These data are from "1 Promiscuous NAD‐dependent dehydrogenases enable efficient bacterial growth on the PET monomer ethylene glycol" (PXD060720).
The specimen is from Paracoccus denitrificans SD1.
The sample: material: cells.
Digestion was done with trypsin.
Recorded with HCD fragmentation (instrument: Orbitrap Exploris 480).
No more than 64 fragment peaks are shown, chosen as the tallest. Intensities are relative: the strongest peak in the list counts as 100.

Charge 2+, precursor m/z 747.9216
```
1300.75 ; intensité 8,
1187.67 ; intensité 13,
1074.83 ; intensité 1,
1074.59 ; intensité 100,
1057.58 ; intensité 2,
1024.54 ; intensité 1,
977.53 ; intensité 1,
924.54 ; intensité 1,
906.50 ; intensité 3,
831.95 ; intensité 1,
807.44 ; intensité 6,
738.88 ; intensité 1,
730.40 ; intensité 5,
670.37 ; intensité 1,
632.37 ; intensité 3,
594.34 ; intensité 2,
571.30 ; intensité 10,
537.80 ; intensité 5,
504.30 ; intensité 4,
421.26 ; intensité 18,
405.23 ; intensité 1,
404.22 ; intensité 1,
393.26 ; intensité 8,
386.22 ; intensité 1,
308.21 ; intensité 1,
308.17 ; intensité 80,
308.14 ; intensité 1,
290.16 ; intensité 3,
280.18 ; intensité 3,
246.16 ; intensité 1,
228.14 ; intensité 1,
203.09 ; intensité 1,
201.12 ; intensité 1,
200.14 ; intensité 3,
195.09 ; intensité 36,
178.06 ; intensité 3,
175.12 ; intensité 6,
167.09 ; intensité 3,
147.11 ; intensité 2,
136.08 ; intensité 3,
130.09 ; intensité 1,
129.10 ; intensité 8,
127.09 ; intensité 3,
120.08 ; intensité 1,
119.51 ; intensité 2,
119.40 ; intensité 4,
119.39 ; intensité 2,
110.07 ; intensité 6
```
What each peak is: immonium H (110.07), a2 (167.09), y1 (175.12), b2 (195.09), y2 (246.16), a3 (280.18), b3-H2O (290.16), b3 (308.17), a4 (393.26), y7++ (404.22), PAVH internal (405.23), b4 (421.26), y10++ (537.80), y5 (571.30), y11++ (594.34), y6 (670.37), y7 (807.44), y8 (906.50), b9 (924.54), y9 (977.53), y10 (1074.59), y11 (1187.67), y12 (1300.75)
Peptide candidates:
* GHLIPAVHVPMPAR 99%
Chemical formula: C68H111N21O15S
Calculated mass: 1493.8289 Da
Precursor mass error: -0.2 ppm
Share of listed intensity explained: 85%
Backbone bonds with an ion: 10 of 13
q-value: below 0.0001